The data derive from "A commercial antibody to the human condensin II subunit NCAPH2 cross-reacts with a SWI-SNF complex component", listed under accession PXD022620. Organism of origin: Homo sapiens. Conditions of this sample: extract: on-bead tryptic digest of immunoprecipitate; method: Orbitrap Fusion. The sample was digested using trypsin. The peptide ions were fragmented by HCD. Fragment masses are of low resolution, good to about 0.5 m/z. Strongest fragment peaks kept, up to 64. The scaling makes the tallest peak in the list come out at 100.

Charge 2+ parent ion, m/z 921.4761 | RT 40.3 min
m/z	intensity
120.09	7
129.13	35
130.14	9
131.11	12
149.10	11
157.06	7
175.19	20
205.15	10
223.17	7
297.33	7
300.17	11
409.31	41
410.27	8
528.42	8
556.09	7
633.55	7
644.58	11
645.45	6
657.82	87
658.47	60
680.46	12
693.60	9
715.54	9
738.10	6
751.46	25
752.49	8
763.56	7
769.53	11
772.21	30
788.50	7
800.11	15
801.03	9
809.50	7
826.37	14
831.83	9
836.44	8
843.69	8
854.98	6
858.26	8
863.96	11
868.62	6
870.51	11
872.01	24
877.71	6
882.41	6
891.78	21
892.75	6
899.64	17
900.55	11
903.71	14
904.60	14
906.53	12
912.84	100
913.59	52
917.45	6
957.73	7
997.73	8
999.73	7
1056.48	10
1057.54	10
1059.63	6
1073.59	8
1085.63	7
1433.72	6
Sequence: VAELDKITYERDSFR [0.99]
Modifications: none
Chemical formula: C81H128N22O27
Calculated mass: 1840.9319 Da
Error: +3.1 ppm
Intensity explained: 46%
Cleavages seen: 11 of 14
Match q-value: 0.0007
Protein's organism: Homo sapiens
Order not shown by the fragments: K6-I7, R11-D12, S13-F14
Matched peaks: 120.09 imm F | 175.19 y1 | 300.17 b3 | 409.31 y3 | 410.27 y3 iso1 | 528.42 b5 | 657.82 y10^2 | 680.46 y5 | 715.54 y11^2 | 751.46 b7-H2O | 769.53 b7 | 772.21 y12^2 | 809.50 y6 | 836.44 y13^2 | 870.51 b8 | 872.01 y14^2 | 912.84 precursor-H2O^2 | 1056.48 y8-NH3 | 1073.59 y8 | 1433.72 b12